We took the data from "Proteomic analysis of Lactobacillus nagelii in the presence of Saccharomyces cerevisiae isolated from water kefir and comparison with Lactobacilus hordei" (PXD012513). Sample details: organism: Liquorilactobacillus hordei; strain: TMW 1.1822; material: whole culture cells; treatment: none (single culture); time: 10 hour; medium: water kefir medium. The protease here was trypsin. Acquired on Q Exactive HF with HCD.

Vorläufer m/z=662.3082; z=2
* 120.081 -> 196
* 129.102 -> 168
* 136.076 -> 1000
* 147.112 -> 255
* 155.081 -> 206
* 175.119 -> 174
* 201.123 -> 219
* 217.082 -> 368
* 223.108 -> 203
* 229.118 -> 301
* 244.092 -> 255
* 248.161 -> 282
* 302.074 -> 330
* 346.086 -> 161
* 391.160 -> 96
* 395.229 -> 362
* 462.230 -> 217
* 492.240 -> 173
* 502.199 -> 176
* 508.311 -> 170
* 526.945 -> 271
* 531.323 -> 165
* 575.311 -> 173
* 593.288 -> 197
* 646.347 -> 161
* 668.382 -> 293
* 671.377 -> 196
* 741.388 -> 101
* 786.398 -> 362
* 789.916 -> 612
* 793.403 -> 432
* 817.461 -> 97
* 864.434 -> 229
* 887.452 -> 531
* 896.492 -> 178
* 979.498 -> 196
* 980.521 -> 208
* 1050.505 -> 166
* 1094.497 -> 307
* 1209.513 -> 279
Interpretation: EGSYTDYLFTK, confident, 99%
Modified residues: none | Calculated mass: 1322.6030 Da | Precursor mass error: -0.9 ppm | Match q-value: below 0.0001 | Source protein: Phosphoribosyl-ATP pyrophosphatase (hisE, A0A3S6QR71) | Taxon: Liquorilactobacillus hordei
Explained peaks:
* 120.081 -> 196 "F immonium"
* 129.102 -> 168 "y1-H2O"
* 136.076 -> 1000 "Y immonium"
* 147.112 -> 255 "y1"
* 155.081 -> 206 "?"
* 175.119 -> 174 "?"
* 201.123 -> 219 "?"
* 217.082 -> 368 "?"
* 223.108 -> 203 "?"
* 229.118 -> 301 "?"
* 244.092 -> 255 "?"
* 248.161 -> 282 "y2"
* 302.074 -> 330 "?"
* 346.086 -> 161 "?"
* 391.160 -> 96 "?"
* 395.229 -> 362 "y3"
* 462.230 -> 217 "?"
* 492.240 -> 173 "?"
* 502.199 -> 176 "?"
* 508.311 -> 170 "y4"
* 526.945 -> 271 "?"
* 531.323 -> 165 "?"
* 575.311 -> 173 "?"
* 593.288 -> 197 "?"
* 646.347 -> 161 "?"
* 668.382 -> 293 "?"
* 671.377 -> 196 "y5"
* 741.388 -> 101 "?"
* 786.398 -> 362 "y6"
* 789.916 -> 612 "?"
* 793.403 -> 432 "?"
* 817.461 -> 97 "?"
* 864.434 -> 229 "?"
* 887.452 -> 531 "y7"
* 896.492 -> 178 "?"
* 979.498 -> 196 "?"
* 980.521 -> 208 "?"
* 1050.505 -> 166 "y8"
* 1094.497 -> 307 "?"
* 1209.513 -> 279 "?"